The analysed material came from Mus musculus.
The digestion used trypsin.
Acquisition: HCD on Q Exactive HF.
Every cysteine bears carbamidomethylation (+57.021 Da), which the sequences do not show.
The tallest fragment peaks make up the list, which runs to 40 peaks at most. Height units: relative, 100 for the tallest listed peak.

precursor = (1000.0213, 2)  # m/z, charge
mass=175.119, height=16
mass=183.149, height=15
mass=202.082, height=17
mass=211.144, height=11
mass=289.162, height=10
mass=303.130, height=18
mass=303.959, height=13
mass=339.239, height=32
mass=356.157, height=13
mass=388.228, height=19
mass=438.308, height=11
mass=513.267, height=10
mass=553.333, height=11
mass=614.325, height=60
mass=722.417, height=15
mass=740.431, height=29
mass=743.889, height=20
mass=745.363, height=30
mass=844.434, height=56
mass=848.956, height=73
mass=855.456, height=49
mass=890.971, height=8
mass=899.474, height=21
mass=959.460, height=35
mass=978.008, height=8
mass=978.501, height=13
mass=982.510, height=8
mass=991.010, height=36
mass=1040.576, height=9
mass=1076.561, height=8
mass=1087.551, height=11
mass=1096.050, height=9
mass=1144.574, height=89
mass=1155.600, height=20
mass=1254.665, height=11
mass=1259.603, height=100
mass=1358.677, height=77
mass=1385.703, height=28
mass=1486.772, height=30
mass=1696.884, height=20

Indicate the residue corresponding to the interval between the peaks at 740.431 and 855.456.
Difference 115.025, in line with aspartate (D) (residue mass 115.027).

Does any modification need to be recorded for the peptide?
None.

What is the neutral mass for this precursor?
1998.028 Da; that is (m/z − 1.00728) times 2.

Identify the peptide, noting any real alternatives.
SNTPIKVDGKDVMPEVNR (prob. 99%)

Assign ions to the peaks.
175.119: y1
289.162: y2
388.228: y3
614.325: y5
745.363: y6
844.434: y7
959.460: y8
1087.551: y9
1144.574: y10
1259.603: y11
1358.677: y12
1486.772: y13
743.889: y13++
1696.884: y15
848.956: y15++
899.474: y16++
202.082: b2
303.130: b3
513.267: b5
740.431: b7
855.456: b8
1040.576: b10
1155.600: b11
1254.665: b12
1385.703: b13
890.971: y16-NH3++
722.417: b7-H2O
991.010: parent-H2O++
183.149: internal-PI-CO
211.144: internal-PI
339.239: internal-PIK
438.308: internal-PIKV
553.333: internal-PIKVD

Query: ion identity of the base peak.
m/z 1259.603 corresponds to y11, i.e. the last 11 residues (DGKDVMPEVNR), charge 1+.

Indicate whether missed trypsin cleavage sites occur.
Missed sites: 2, after K6 and K10.

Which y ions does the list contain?
y1, y2, y3, y5, y6, y7, y8, y9, y10, y11, y12, y13, y15 and y16.

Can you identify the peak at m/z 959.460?
That peak, m/z 959.460, is y8: the last 8 residues (DVMPEVNR), charge 1+.